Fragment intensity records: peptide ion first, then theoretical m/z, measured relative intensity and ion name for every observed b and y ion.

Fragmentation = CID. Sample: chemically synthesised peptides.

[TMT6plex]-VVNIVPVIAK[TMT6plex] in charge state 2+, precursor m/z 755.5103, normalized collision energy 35
329.239[19] b1+
376.276[26] y1+
428.307[16] b2+
447.313[25] y2+
541.860[2] y8++
542.350[36] b3+
560.397[20] y3+
655.434[100] b4+
659.465[4] y4+
851.555[1] b6+
855.586[37] y6+
950.624[6] b7+
968.671[9] y7+
1063.708[6] b8+
1082.714[19] y8+
1134.745[8] b9+
1181.782[21] y9+

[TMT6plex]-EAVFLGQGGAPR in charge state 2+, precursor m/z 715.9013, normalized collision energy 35
272.172[8] y2+
343.209[4] y3+
359.213[59] b1+
400.230[6] y4+
430.250[72] b2+
451.746[4] y9++
457.252[10] y5+
501.280[20] y10++
529.318[90] b3+
585.310[9] y6+
642.332[64] y7+
676.387[74] b4+
755.416[45] y8+
789.471[58] b5+
846.492[13] b6+
902.484[100] y9+
974.551[16] b7+
1001.553[47] y10+
1031.572[9] b8+
1072.590[74] y11+
1088.594[17] b9+
1159.631[47] b10+
1256.684[7] b11+

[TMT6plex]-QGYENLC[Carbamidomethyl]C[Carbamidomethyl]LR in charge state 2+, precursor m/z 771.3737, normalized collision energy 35
288.203[6] y2+
358.229[23] b1+
361.178[1] y5++
415.250[8] b2+
418.199[5] y6++
448.234[14] y3+
564.252[4] y8++
578.314[16] b3+
592.763[11] y9++
608.264[16] y4+
707.356[95] b4+
721.348[55] y5+
821.399[46] b5+
835.391[49] y6+
934.483[39] b6+
964.434[17] y7+
1094.514[36] b7+
1127.497[13] y8+
1184.519[100] y9+
1254.544[19] b8+
1367.629[31] b9+

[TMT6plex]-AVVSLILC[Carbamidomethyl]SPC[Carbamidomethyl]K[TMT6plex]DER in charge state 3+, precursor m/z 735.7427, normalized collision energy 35
301.207[5] b1+
304.162[28] y2+
400.276[6] b2+
499.344[6] b3+
517.269[3] y6++
560.785[5] y7++
586.376[8] b4+
640.800[4] y8++
697.342[6] y9++
699.460[21] b5+
753.884[2] y10++
810.426[3] y11++
812.544[19] b6+
853.942[5] y12++
894.020[3] b12++
903.476[6] y13++
925.628[9] b7+
936.477[1] y5+
951.533[100] b13++
953.010[38] y14++
1016.055[20] b14++
1033.530[6] y6+
1085.659[3] b8+
1120.562[3] y7+
1172.691[2] b9+
1280.593[4] y8+
1393.677[2] y9+

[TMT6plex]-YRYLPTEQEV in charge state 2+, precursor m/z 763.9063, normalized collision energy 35
393.234[1] b1+
512.295[3] b6++
549.335[3] b2+
567.793[2] y9++
576.816[20] b7++
640.845[38] b8++
702.330[14] y6+
705.367[100] b9++
712.398[4] b3+
815.415[2] y7+
825.482[22] b4+
922.535[1] b5+
1023.582[3] b6+
1134.579[2] y9+
1152.625[9] b7+
1280.684[4] b8+

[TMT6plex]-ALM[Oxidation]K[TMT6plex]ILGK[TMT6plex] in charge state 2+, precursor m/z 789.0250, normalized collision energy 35
301.207[33] b1+
376.276[71] y1+
414.291[23] b2+
433.297[100] y2+
459.796[10] b4++
508.865[13] y5++
516.338[23] b5++
546.381[66] y3+
561.327[17] b3+
572.880[32] b6++
582.383[9] y6++
601.391[20] b7++
638.925[52] y7++
659.465[62] y4+
918.585[25] b4+
1016.723[27] y5+
1031.669[42] b5+
1144.753[60] b6+
1163.759[32] y6+
1201.774[39] b7+
1276.843[18] y7+

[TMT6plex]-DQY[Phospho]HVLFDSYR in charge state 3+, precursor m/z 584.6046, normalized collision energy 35
175.119[1] y1+
345.197[6] b1+
425.214[23] y3+
427.176[100] b4++
473.256[5] b2+
476.710[60] b5++
518.764[9] y8++
533.252[34] b6++
540.241[13] y4+
606.786[7] b7++
664.300[28] b8++
687.310[46] y5+
704.308[3] y10++
707.816[2] b9++
716.285[11] b3+
789.347[2] b10++
800.394[73] y6+
853.344[15] b4+
899.462[16] y7+
952.413[1] b5+

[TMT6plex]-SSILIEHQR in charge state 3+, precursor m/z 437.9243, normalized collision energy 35
175.119[11] y1+
220.622[25] y3++
285.143[12] y4++
303.178[25] y2+
317.202[1] b1+
341.685[44] y5++
398.227[18] y6++
404.234[11] b2+
454.769[2] y7++
498.285[2] y8++
505.298[23] b7++
517.318[70] b3+
569.279[91] y4+
630.402[100] b4+
682.363[42] y5+
743.486[16] b5+
795.447[4] y6+
872.529[10] b6+

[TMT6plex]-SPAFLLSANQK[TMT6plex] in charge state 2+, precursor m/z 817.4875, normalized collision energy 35
317.202[35] b1+
376.276[57] y1+
414.255[4] b2+
445.269[9] y6++
485.292[17] b3+
504.334[17] y2+
618.377[35] y3+
632.361[39] b4+
659.390[26] y10++
689.414[39] y4+
745.445[57] b5+
776.446[100] y5+
858.529[39] b6+
889.530[48] y6+
945.561[17] b7+
1002.615[35] y7+
1016.598[9] b8+
1130.641[13] b9+
1149.683[22] y8+
1220.720[4] y9+
1258.699[26] b10+
1317.773[87] y10+